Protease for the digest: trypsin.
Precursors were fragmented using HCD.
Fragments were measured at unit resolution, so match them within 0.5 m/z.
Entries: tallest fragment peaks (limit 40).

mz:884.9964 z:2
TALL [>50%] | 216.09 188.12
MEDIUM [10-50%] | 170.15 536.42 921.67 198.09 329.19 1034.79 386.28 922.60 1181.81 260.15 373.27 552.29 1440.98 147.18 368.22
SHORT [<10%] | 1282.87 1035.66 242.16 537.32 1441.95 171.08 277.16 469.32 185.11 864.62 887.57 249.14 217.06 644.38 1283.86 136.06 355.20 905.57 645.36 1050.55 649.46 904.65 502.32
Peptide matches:
* [+57.0215]-SAIGTTFLGNTIYLLK 0.75
Measured neutral mass: 1767.978 Da
Ion assignments: 147.18 y1; 260.15 y2; 373.27 y3; 536.42 y4; 649.46 y5; 864.62 y7; 921.67 y8; 1034.79 y9; 1181.81 y10; 1282.87 y11; 1440.98 y13; 216.09 b2; 329.19 b3; 386.28 b4; 905.57 b9; 242.16 y2-18; 355.20 y3-18; 904.65 y8-17; 198.09 b2-18; 368.22 b4-18; 469.32 b5-18; 887.57 b9-18; 188.12 a2; 136.06 Y immonium; 537.32 y4 isotope; 922.60 y8 isotope; 1035.66 y9 isotope; 1283.86 y11 isotope; 1441.95 y13 isotope